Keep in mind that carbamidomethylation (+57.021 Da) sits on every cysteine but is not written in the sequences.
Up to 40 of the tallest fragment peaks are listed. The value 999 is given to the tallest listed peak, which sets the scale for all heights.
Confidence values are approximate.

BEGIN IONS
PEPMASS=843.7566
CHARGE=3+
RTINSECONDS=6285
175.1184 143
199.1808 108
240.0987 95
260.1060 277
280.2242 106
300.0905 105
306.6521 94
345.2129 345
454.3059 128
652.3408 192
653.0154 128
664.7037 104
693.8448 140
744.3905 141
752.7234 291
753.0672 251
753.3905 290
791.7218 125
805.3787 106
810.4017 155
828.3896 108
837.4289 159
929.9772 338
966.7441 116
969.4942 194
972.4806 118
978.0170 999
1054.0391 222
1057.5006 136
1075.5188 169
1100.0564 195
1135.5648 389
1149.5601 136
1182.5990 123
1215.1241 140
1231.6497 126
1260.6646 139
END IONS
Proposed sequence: VCYFTSNGITHIDYKDVDLLR [90%]
Formula: C113H173N29O35S
Error: +4.3 ppm
Cleavages seen: 5 of 20
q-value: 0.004
Source protein: Small ribosomal subunit protein bS18 (rpsR, A0ABM5M3E8)
Protein positions: 15-35
Neutral mass: 2528.248 Da
Peaks accounted for: [(175.1184, "y_1+"), (260.1060, "b_2+"), (744.3905, "y_12++"), (929.9772, "y_16++"), (1054.0391, "y_18++"), (1135.5648, "y_19++"), (1231.6497, "y_10-H2O+")]

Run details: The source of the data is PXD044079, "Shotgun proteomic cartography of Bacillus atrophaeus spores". Derived from Bacillus atrophaeus ATCC 9372. Conditions of this sample: strain: ATCC 9372; material: spores; extract: SDS-PAGE single band, trypsin digest. The protease here was trypsin. The mass spectrometer was Q Exactive HF.